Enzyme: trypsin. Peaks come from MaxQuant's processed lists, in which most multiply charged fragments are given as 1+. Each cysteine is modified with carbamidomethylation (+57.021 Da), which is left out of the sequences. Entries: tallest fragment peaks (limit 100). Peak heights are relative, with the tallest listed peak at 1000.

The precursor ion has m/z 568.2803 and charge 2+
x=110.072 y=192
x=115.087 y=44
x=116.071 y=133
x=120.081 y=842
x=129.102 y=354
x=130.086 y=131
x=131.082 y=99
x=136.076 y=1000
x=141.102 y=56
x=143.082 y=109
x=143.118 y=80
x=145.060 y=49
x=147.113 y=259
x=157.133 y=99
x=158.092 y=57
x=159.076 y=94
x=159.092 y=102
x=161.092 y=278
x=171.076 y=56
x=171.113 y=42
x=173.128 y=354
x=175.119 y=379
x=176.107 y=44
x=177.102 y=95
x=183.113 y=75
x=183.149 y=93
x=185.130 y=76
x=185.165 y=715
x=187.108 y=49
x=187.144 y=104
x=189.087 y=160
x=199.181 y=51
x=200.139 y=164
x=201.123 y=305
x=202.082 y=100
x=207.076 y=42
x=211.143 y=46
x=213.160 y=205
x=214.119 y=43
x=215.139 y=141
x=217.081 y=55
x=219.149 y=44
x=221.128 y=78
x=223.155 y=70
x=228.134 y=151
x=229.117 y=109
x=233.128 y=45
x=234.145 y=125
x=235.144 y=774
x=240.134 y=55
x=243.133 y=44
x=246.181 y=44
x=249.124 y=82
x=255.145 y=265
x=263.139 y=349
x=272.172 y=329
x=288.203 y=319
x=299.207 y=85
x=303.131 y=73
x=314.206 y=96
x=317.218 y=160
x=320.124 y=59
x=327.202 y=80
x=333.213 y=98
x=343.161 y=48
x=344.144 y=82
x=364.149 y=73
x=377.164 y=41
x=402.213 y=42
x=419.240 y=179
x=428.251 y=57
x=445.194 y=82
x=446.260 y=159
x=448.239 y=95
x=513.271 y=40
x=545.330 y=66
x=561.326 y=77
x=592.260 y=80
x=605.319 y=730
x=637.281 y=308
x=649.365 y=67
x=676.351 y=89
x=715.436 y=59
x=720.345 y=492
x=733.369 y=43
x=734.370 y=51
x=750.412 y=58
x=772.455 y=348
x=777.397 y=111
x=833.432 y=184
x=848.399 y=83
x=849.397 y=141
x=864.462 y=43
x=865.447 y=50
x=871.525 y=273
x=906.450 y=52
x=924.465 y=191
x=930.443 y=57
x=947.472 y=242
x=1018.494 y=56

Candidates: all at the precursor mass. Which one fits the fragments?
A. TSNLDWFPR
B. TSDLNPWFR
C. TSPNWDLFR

Final answer: A, TSNLDWFPR.

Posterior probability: 99%
Assignments:
mz,ion
120.081,immonium F
605.319,y4
720.345,y5
175.119,y1
272.172,y2
161.092,a2
255.145,y2-NH3
947.472,y7
833.432,y6
419.240,y3
189.087,b2
159.092,immonium W
303.131,b3
930.443,y7-NH3
158.092,y1-NH3
171.076,b2-H2O
343.161,int(NLD)
402.213,y3-NH3